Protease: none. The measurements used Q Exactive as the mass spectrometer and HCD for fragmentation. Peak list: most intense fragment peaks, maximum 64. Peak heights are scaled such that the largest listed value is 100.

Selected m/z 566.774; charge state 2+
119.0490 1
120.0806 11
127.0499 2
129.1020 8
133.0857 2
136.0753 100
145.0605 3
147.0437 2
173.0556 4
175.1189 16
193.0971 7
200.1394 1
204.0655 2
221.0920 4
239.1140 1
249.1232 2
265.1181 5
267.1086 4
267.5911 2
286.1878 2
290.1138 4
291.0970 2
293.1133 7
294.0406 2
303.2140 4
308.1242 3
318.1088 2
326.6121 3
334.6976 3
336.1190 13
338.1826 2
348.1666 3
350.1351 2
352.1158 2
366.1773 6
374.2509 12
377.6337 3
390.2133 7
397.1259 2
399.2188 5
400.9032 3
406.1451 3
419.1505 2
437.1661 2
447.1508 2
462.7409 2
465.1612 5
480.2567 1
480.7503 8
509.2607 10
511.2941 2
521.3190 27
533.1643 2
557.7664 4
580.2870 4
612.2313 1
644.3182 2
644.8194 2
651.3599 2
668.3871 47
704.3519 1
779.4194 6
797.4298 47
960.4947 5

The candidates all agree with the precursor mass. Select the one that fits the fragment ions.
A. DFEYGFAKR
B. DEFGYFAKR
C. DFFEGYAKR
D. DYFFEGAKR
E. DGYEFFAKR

E fits best.

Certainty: 99%
Peak labels: 136.0753 is immonium Y; 668.3871 is y(5); 797.4298 is y(6); 521.3190 is y(4); 175.1189 is y(1); 336.1190 is b(3); 374.2509 is y(3); 120.0806 is immonium F; 509.2607 is y(8)(2+); 480.7503 is y(7)(2+); 293.1133 is int(YE); 390.2133 is y(6)-18(2+); 193.0971 is int(GY-28); 779.4194 is y(6)-18; 465.1612 is b(4); 960.4947 is y(7); 265.1181 is int(YE-28); 399.2188 is y(6)(2+); 173.0556 is b(2); 557.7664 is precursor-18(2+); 303.2140 is y(2); 221.0920 is int(GY); 145.0605 is a(2); 334.6976 is y(5)(2+); 308.1242 is a(3); 350.1351 is int(GYE); 437.1661 is a(4); 447.1508 is b(4)-18; 651.3599 is y(5)-17; 318.1088 is b(3)-18; 286.1878 is y(2)-17; 200.1394 is int(AK); 612.2313 is b(5)